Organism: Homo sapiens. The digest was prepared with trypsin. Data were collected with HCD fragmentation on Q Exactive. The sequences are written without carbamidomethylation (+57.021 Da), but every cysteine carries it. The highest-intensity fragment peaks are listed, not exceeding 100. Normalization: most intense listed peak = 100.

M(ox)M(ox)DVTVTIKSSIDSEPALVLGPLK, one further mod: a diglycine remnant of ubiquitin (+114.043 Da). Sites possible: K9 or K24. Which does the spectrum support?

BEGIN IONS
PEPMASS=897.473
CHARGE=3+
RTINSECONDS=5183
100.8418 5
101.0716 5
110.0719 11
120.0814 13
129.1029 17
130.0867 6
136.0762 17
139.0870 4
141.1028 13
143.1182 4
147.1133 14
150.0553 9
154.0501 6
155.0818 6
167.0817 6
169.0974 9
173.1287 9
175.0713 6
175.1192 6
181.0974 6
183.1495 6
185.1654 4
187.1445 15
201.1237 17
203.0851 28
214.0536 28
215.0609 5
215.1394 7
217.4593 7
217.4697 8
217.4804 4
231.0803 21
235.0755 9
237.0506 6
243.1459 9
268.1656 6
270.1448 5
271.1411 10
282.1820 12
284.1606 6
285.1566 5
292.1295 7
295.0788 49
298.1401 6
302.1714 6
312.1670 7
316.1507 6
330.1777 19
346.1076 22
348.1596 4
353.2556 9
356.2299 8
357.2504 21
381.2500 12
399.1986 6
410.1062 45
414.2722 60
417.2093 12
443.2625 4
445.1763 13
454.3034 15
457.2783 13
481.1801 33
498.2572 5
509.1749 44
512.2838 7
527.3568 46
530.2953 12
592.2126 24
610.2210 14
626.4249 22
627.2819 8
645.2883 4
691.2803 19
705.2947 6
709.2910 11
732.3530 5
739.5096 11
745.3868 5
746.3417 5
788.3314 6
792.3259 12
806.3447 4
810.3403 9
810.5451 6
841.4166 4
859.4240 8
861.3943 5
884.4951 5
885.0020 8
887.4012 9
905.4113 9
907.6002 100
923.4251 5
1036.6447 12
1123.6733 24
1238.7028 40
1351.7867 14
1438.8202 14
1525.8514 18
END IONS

When tested against y4 at 414.2722, y5 at 527.3568 and y9 at 907.6002, the placement at K9 holds and the placement at K24 does not. It is on K9, making the peptide M(ox)M(ox)DVTVTIK(gg)SSIDSEPALVLGPLK.

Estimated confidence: 99%
Ion assignments:
| m/z | ion |
|---|---|
| 907.6002 | y9 |
| 414.2722 | y4 |
| 295.0788 | b2 |
| 527.3568 | y5 |
| 410.1062 | b3 |
| 509.1749 | b4 |
| 1238.7028 | y12 |
| 481.1801 | a4 |
| 1123.6733 | y11 |
| 592.2126 | b5-H2O |
| 346.1076 | b3-CH4SO |
| 626.4249 | y6 |
| 357.2504 | y3 |
| 231.0803 | b2-CH4SO |
| 330.1777 | K(gg)S internal |
| 691.2803 | b6-H2O |
| 1525.8514 | y15 |
| 129.1029 | y1-H2O |
| 201.1237 | VT internal |
| 187.1445 | TI-CO internal |
| 454.3034 | y9 2+ |
| 1438.8202 | y14 |
| 610.2210 | b5 |
| 1351.7867 | y13 |
| 147.1133 | y1 |
| 457.2783 | TIK(gg) internal |
| 445.1763 | b4-CH4SO |
| 141.1028 | PA-CO internal |
| 417.2093 | K(gg)SS internal |
| 282.1820 | PAL internal |
| 1036.6447 | y10 |
| 792.3259 | b7-H2O |
| 381.2500 | PALV internal |
| 530.2953 | IK(gg)SS internal |
| 709.2910 | b6 |
| 739.5096 | y7 |
| 173.1287 | VT-CO internal |
| 905.4113 | b8-H2O |
| 810.3403 | b7 |
| 169.0974 | PA internal |
| 859.4240 | b8-CH4SO |
| 885.0020 | y16 2+ isotope |
| 356.2299 | IK(gg) internal |
| 312.1670 | K(gg)S-H2O internal |
| 215.1394 | TI internal |
| 130.0867 | y1-NH3 |
| 298.1401 | EPA internal |
| 284.1606 | TVT-H2O internal |
| 316.1507 | DVT internal |
| 268.1656 | LGP internal |
| 155.0818 | GP internal |
| 810.5451 | y8 |
| 399.1986 | K(gg)SS-H2O internal |
| 302.1714 | TVT internal |
| 175.0713 | SS internal |
| 884.4951 | y16 2+ |
| 746.3417 | b7-CH4SO |
| 923.4251 | b8 |
| 443.2625 | IK(gg)S internal |
| 645.2883 | b6-CH4SO |